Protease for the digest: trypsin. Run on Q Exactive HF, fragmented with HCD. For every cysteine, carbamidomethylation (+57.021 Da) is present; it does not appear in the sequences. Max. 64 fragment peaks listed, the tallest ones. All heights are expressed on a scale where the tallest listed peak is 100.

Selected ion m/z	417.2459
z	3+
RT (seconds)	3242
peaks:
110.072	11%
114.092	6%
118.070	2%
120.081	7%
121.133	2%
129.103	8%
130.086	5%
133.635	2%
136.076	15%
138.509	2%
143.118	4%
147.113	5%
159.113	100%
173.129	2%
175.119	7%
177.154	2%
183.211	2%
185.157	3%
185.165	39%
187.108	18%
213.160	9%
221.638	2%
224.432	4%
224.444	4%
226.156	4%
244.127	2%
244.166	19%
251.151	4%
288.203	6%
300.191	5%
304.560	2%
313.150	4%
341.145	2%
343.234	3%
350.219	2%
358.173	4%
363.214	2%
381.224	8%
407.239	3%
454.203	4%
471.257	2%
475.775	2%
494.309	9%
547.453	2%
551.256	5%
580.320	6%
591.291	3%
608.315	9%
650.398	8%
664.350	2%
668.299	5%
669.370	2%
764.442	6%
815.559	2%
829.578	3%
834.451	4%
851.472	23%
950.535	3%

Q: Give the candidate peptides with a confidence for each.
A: SVLVSNGVLHPK [near certain]

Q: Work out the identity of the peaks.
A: 147.113 (y1), 244.166 (y2), 381.224 (y3), 494.309 (y4), 650.398 (y6), 764.442 (y7), 851.472 (y8), 950.535 (y9), 475.775 (y9^2+), 187.108 (b2), 300.191 (b3), 129.103 (y1-H2O), 130.086 (y1-NH3), 226.156 (y2-H2O), 363.214 (y3-H2O), 834.451 (y8-NH3), 159.113 (a2), 185.165 (int. VL-CO), 213.160 (int. VL), 251.151 (int. LH), 350.219 (int. VLH), 358.173 (int. VSNG), 407.239 (int. GVLH), 110.072 (imm(H))

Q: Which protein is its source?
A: Phosphatase IMPL1, chloroplastic (IMPL1, Q94F00, Arabidopsis thaliana), residues 328 to 339; the same sequence is also encoded elsewhere (other genes: 1).

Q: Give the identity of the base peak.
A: At m/z 159.113 the ion is a2, which denotes the first 2 residues (SV), charge 1+, minus CO.

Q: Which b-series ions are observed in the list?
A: b2 and b3.